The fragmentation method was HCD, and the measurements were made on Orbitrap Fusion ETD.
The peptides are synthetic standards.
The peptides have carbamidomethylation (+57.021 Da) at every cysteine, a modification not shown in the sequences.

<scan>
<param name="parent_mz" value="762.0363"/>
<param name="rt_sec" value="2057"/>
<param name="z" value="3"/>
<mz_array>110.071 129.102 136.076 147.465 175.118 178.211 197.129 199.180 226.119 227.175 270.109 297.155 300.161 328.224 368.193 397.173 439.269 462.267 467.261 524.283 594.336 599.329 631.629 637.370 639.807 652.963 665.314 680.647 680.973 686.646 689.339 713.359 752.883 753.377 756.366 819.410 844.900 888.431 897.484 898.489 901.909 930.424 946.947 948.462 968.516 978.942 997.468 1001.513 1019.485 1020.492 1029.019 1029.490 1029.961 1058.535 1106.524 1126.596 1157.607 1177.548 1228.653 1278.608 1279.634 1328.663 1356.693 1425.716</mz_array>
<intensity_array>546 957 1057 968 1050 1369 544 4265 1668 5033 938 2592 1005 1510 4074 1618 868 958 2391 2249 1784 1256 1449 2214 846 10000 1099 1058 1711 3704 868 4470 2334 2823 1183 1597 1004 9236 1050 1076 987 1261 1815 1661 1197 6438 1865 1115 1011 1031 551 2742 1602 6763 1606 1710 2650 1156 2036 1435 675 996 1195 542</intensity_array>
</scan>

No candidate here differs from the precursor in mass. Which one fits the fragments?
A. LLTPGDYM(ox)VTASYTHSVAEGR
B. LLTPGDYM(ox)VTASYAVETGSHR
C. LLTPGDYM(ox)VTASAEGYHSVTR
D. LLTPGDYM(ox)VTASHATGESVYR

LLTPGDYM(ox)VTASAEGYHSVTR (C). The b and y ion matches total 13 for A, 13 for B, 17 for C and 14 for D.

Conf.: almost certain, 99%
Interpreted peaks: 110.071 = imm H | 136.076 = imm Y | 175.118 = y1 | 199.180 = a2 | 227.175 = b2 | 270.109 = int. PGD | 300.161 = y5++ | 328.224 = b3 | 462.267 = y4 | 599.329 = y5 | 639.807 = y12++ | 652.963 = y18+++ | 686.646 = y19+++ | 689.339 = y13++ | 756.366 = precursor-NH3+++ | 819.410 = y7 | 901.909 = y16++ | 930.424 = y17++ | 946.947 = y18-CH4SO++ | 948.462 = y8 | 978.942 = y18++ | 1019.485 = y9 | 1020.492 = y9 isotope | 1106.524 = y10 | 1177.548 = y11 | 1278.608 = y12